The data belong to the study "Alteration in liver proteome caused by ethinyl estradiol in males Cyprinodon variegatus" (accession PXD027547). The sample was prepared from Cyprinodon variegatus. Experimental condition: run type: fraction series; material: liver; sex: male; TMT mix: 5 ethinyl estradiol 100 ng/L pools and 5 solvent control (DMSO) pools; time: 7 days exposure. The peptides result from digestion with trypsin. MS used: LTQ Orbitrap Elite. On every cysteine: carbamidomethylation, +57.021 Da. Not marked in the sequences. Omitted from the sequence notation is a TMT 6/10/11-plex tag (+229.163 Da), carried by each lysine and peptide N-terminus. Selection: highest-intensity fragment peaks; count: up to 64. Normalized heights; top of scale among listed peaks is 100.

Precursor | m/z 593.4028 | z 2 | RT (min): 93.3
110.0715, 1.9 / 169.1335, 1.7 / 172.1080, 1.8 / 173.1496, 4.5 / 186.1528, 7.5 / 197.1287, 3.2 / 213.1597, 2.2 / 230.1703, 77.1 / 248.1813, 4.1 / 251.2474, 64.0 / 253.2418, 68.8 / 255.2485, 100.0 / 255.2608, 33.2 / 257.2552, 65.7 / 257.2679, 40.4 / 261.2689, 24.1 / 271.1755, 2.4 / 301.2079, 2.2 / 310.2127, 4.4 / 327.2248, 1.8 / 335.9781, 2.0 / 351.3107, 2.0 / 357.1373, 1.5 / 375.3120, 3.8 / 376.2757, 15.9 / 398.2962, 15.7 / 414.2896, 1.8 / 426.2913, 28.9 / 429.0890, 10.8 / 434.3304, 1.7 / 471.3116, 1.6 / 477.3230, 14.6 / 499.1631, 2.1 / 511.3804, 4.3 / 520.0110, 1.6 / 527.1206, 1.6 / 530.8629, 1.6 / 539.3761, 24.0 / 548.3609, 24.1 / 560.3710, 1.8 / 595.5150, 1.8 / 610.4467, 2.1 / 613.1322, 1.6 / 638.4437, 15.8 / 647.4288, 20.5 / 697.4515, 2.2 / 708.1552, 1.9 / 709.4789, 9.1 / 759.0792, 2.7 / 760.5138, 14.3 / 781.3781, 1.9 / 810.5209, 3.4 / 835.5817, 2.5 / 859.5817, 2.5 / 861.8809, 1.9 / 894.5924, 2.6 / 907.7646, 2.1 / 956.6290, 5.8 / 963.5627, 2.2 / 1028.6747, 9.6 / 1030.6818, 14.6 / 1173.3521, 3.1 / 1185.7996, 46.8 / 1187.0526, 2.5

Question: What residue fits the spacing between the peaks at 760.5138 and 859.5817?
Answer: The match is valine (V): gap 99.0679, residue mass 99.0684.

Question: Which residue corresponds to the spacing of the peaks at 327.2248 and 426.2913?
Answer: A difference of 99.0665 is observed; it matches valine (V), residue mass 99.0684.

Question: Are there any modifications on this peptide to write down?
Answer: No modifications to list.

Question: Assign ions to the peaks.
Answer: 376.2757 is y1 +K; 477.3230 is y2 +T; 548.3609 is y3 +A; 647.4288 is y4 +V; 760.5138 is y5 +L; 859.5817 is y6 +V; 327.2248 is b1 +P; 426.2913 is b2 +V; 539.3761 is b3 +L; 638.4437 is b4 +V; 709.4789 is b5 +A; 810.5209 is b6 +T; 398.2962 is a2; 511.3804 is a3; 610.4467 is a4; 1185.7996 is precursor; 230.1703 is whole tag

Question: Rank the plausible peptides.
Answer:
1) PVLVATK: 99%

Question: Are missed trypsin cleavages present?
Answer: Zero.

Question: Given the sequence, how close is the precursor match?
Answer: Taking 593.4022 as the calculated m/z, the error equals +1.0 ppm.

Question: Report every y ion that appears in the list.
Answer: y1, y2, y3, y4, y5 and y6.